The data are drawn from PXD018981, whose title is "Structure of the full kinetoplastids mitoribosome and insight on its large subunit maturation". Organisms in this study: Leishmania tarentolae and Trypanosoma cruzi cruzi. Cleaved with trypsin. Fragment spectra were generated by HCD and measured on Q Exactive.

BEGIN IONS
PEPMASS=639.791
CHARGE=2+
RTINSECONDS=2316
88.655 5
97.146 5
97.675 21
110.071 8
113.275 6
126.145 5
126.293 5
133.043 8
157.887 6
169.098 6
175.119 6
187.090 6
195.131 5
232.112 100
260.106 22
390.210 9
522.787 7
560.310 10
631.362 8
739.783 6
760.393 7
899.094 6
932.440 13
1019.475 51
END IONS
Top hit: C[Carbamidomethyl]VSGDEAAVSQR (near certain)
Molecular formula: C49H83N17O21S
Matched intensity: 68%
Backbone bonds with an ion: 6 of 11
Taxon: Leishmania tarentolae
Matched peaks: 133.043: a1; 175.119: y1; 232.112: a2; 260.106: b2; 390.210: y3; 560.310: y5; 760.393: y7; 932.440: y9; 1019.475: y10